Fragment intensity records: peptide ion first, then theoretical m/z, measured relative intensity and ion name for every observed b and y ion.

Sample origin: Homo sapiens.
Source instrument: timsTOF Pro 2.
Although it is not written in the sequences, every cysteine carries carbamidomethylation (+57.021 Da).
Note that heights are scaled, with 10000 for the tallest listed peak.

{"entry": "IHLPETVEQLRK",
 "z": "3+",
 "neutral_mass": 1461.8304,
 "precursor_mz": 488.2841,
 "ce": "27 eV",
 "data": [[251.150, 5381, "b2"], [303.214, 6841, "y2"], [364.234, 4795, "b3"], [386.737, 5264, "y6 2+"], [416.298, 2106, "y3"], [461.287, 2808, "b4"], [501.783, 7134, "y8 2+"], [544.357, 6489, "y4"], [550.309, 8364, "y9 2+"], [590.330, 5791, "b5"], [606.851, 8828, "y10 2+"], [673.399, 10000, "y5"], [675.380, 7661, "y11 2+"], [691.377, 4385, "b6"], [772.468, 2983, "y6"], [790.446, 1637, "b7"], [873.515, 3450, "y7"], [919.488, 3215, "b8"], [1002.558, 1404, "y8"], [1047.547, 3333, "b9"], [1099.611, 3508, "y9"]]}

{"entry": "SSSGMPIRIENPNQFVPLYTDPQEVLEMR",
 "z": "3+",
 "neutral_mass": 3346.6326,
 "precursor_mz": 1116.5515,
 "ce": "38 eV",
 "data": [[435.202, 2020, "y3"], [501.258, 4243, "y8 2+"], [548.286, 1616, "y4"], [586.790, 505, "b11 2+"], [660.302, 1262, "b7"], [756.367, 2878, "b14 2+"], [795.895, 3789, "y13 2+"], [816.403, 2020, "b8"], [829.901, 1919, "b15 2+"], [879.436, 3889, "b16 2+"], [927.962, 1161, "b17 2+"], [984.504, 2172, "b18 2+"], [1001.508, 1161, "y8"], [1058.530, 1970, "b10"], [1066.036, 4749, "b19 2+"], [1088.541, 2323, "y18 2+"], [1116.535, 4495, "y9"], [1116.560, 10000, "b20 2+"], [1172.573, 2273, "b11"], [1174.073, 2524, "b21 2+"], [1217.583, 4192, "y10"], [1380.646, 2122, "y11"], [1383.669, 657, "b13"], [1511.727, 3635, "b14"], [1590.783, 2778, "y13"]]}

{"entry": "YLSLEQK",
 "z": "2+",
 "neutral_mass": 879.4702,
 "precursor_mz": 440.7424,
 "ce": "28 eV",
 "data": [[275.171, 1055, "y2"], [277.155, 1824, "b2"], [404.214, 2175, "y3"], [477.271, 1890, "b4"], [517.298, 2395, "y4"], [604.330, 10000, "y5"], [717.414, 5098, "y6"], [734.372, 461, "b6"]]}